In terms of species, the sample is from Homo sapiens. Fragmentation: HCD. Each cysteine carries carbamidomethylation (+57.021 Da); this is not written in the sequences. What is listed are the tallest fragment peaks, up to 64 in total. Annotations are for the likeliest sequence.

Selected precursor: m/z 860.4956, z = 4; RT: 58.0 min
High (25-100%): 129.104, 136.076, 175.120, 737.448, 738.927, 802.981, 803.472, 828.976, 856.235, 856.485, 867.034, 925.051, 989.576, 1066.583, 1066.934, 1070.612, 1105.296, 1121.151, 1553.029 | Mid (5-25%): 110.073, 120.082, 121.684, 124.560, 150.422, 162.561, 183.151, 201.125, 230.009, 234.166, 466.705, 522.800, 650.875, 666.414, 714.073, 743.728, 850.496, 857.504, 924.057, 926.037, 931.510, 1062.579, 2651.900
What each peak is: y1 = 175.120, y6 = 666.414, y7 = 737.448, y13^2 = 738.927, y14^2 = 802.981, y16^2 = 925.051, y18^2 = 1070.612, y18^3 = 714.073, y27^3 = 1066.583, prec-NH3^4 = 856.235, imm H = 110.073, imm F = 120.082, imm Y = 136.076, prec-NH3^4 iso1 = 856.485
What it could be:
* KLGEDRIQFLVYQMLKGLRYIHAAGIIHR (highly likely)
Mods: none
Elemental formula: C158H256N46O38S
Precursor mass error: +8.7 ppm
Backbone bonds with an ion: 8 of 28
Protein: Mitogen-activated protein kinase 12 (MAPK12, P53778)
Taxon: Homo sapiens
Measured neutral mass: 3437.953 Da
Residues the ladder does not order: K1-L2, G3-V11, Y12-Q13, M14-L15, G17-H22, A24-H28